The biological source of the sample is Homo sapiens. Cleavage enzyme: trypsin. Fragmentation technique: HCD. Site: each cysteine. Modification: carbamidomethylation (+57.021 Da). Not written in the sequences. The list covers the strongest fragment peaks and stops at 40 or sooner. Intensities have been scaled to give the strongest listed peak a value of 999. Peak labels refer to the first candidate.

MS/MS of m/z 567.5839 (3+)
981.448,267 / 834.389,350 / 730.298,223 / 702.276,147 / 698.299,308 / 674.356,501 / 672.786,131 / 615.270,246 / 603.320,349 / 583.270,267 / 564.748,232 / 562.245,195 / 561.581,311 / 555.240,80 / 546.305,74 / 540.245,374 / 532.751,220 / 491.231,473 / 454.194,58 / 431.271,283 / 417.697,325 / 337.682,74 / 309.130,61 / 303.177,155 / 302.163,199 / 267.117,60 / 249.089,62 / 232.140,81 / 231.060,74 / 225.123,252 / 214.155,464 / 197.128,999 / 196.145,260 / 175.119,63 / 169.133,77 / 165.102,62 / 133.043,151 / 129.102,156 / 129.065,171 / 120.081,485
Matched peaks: 120.08 [imm(F)], 129.07 [internal-AG], 133.04 [imm(C(cam))], 175.12 [y1], 214.16 [a2], 225.12 [b2-NH3], 231.06 [internal-DD], 232.14 [y2], 249.09 [internal-TM(ox)], 302.16 [y6²⁺], 303.18 [y3], 337.68 [y7²⁺], 417.70 [y8²⁺], 431.27 [y4], 454.19 [b4-H2O], 491.23 [y9²⁺], 532.75 [y10-CH4SO²⁺], 555.24 [b5-H2O], 561.58 [precursor-H2O³⁺], 564.75 [y10²⁺], 583.27 [y11-CH4SO²⁺], 603.32 [y6], 615.27 [y11²⁺], 672.79 [y12²⁺], 674.36 [y7], 698.30 [y13-CH4SO²⁺], 702.28 [b6-H2O], 730.30 [y13²⁺], 834.39 [y8], 981.45 [y9]
First choice: QIDDTM(ox)FCAGDKAGR (confidence 0.99)
PTMs: oxidation on M6; Chemical formula: C68H109N21O26S2; Calculated mass: 1699.7294 Da; Error: +0.3 ppm; Backbone bonds with an ion: 12 of 14; Organism: Homo sapiens; Order not shown by the fragments: Q1-I2, G10-D11